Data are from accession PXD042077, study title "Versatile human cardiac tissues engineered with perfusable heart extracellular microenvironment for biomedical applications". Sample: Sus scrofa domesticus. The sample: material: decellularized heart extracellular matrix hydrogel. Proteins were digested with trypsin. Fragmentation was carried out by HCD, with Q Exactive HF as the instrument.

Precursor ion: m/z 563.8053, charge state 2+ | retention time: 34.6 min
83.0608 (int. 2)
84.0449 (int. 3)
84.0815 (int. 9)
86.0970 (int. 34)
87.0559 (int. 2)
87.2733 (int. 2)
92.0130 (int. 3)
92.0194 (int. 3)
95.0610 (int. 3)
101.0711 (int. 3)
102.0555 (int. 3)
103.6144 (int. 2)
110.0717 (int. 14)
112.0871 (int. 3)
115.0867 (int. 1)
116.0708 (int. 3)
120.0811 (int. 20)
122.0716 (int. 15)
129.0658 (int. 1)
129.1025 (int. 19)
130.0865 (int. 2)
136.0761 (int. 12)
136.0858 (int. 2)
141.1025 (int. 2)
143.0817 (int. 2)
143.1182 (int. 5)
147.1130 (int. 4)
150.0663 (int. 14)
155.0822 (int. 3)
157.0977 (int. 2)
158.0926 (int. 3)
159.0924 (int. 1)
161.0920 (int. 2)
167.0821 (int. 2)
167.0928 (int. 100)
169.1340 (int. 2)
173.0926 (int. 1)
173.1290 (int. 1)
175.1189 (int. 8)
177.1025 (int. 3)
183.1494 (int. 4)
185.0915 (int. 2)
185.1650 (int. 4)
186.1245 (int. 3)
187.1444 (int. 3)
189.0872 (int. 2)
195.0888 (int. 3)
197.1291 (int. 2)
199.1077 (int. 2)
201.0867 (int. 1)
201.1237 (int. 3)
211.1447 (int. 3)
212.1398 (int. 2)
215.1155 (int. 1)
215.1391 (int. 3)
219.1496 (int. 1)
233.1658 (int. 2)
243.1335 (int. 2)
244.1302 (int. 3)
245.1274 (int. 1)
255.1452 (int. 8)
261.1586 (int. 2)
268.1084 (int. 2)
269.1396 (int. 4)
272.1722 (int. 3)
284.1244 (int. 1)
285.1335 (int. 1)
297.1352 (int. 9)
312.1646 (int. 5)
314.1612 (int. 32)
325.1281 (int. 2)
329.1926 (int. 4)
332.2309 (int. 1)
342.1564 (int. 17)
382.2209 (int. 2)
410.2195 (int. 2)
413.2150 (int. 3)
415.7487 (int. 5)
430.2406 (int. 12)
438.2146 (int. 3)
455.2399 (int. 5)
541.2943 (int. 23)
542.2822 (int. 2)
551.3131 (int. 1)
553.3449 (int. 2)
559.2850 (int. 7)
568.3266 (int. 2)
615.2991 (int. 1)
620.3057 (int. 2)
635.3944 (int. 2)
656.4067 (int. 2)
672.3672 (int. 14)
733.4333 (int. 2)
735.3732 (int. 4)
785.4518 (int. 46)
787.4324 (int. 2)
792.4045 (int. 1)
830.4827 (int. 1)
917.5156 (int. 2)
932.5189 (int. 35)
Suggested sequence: (+57.02)-HFLIETGPR (70%); else H(+57.02)FLIETGPR (20%)
The site of the modification is ambiguous.
Neutral mass: 1125.596 Da
Labelled peaks for the first candidate:
mz,ion
175.1189,y1
272.1722,y2
329.1926,y3
430.2406,y4
559.2850,y5
672.3672,y6
785.4518,y7
932.5189,y8
195.0888,b1
342.1564,b2
455.2399,b3
568.3266,b4
158.0926,y1-NH3
255.1452,y2-NH3
312.1646,y3-NH3
413.2150,y4-NH3
167.0928,a1
314.1612,a2
155.0822,internal GP
215.1391,internal IE-CO
233.1658,internal FL-CO
243.1335,internal IE
261.1586,internal FL
84.0449,imm(E-H2O)
86.0970,imm(L/I)
102.0555,imm(E)
110.0717,imm(H)
112.0871,imm(R-NH3)
120.0811,imm(F)